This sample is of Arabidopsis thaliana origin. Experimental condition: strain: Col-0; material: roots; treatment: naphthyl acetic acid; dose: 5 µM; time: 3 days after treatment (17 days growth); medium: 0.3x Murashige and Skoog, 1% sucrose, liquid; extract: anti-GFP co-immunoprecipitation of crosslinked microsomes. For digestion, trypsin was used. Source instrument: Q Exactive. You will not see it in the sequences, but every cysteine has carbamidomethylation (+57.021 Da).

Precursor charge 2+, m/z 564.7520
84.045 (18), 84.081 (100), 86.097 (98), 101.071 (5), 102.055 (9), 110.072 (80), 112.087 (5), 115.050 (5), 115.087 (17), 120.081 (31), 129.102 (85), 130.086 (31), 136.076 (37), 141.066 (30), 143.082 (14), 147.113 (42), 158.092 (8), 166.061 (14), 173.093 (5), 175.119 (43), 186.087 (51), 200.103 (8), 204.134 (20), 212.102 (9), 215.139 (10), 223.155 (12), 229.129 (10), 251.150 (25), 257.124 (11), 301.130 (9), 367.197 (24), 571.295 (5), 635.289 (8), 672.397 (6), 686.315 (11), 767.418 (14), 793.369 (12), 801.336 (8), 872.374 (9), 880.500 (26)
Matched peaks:
mz,ion
147.113,y1
204.134,y2
367.197,y3
686.315,y6
801.336,y7
872.374,y8
115.050,b2
186.087,b3
257.124,b4
129.102,y1-H2O
130.086,y1-NH3
158.092,a3
229.129,a4
200.103,int. GAA
84.081,immonium K-NH3
120.081,immonium F
136.076,immonium Y
Shortlist:
1. GGAAADDGFYGK	confident, 99%
PTMs: none | Elemental formula: C49H69N13O18 | Precursor mass error: +1.0 ppm | Bonds covered: 8 of 11